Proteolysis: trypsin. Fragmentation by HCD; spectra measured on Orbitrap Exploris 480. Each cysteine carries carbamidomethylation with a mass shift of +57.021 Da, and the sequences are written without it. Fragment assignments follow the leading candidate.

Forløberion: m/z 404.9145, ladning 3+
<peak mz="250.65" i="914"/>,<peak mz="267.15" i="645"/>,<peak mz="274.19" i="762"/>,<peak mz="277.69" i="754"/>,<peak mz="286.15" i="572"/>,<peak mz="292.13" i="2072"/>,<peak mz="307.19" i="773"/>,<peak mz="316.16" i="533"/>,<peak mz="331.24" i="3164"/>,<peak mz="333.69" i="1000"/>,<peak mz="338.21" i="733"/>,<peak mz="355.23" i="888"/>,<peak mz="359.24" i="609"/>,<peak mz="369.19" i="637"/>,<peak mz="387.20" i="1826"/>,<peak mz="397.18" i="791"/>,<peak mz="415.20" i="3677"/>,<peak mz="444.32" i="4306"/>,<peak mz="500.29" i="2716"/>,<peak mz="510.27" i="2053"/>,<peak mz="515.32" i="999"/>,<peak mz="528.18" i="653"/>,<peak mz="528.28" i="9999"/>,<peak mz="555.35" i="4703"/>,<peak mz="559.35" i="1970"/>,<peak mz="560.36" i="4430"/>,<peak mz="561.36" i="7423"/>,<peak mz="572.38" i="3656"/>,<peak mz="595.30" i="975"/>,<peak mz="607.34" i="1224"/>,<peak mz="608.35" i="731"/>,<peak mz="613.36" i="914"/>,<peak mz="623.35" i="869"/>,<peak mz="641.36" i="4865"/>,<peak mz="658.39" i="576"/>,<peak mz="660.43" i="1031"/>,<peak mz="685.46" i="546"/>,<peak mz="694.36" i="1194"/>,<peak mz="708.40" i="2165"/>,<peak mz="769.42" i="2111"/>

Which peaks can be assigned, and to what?
286.15 [b2]; 331.24 [y3]; 355.23 [int(ILQ)]; 387.20 [a3]; 397.18 [b3-H2O]; 415.20 [b3]; 444.32 [y4]; 500.29 [a4]; 510.27 [b4-H2O]; 528.28 [b4]; 555.35 [y5-NH3]; 572.38 [y5]; 623.35 [b5-H2O]; 641.36 [b5]; 685.46 [y6]; 769.42 [b6]

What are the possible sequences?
{"EREILQLIAK": 0.99}

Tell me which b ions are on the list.
b2, b3, b4, b5 and b6.

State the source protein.
DNA-binding response regulator, LuxR family (MXAN_4072, Q1D523), residues 188 to 197.

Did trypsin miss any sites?
Missed after R2; count 1.